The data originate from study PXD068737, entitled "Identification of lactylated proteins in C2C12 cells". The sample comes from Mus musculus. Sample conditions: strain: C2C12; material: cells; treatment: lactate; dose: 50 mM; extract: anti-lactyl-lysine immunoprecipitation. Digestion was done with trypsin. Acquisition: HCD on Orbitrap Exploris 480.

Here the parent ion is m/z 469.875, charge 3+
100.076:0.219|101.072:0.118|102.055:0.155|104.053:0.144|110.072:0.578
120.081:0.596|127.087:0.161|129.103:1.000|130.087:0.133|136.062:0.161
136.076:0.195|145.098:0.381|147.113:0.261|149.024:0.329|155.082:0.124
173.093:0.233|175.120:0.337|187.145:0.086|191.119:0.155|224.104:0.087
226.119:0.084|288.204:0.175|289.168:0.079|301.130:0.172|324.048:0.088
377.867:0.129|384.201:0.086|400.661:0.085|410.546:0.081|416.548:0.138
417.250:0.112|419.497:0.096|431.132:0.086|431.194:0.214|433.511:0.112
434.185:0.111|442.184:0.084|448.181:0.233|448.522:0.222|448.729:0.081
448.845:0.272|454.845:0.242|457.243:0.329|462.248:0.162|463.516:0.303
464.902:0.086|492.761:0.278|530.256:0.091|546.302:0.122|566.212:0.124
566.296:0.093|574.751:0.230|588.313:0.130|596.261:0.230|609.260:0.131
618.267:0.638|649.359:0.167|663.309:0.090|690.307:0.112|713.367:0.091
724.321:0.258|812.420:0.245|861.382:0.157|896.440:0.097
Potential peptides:
1) ATSGTEHQFC(cam)GGR (99%)
Modified residues: carbamidomethylation on C10 | Source protein: Procollagen C-endopeptidase enhancer 1 (Pcolce, Q61398) | Position in protein: 149-161 | Residues the ladder does not order: A1-T2, G4-E6, F9-G12
Annotated peaks:
m/z 175.12: y1
m/z 596.26: y5
m/z 724.32: y6
m/z 861.38: y7
m/z 431.19: y7++
m/z 574.75: y10++
m/z 618.27: y11++
m/z 173.09: b2
m/z 609.26: y11-H2O++
m/z 155.08: b2-H2O
m/z 145.10: a2
m/z 101.07: imm. Q
m/z 102.06: imm. E
m/z 110.07: imm. H
m/z 120.08: imm. F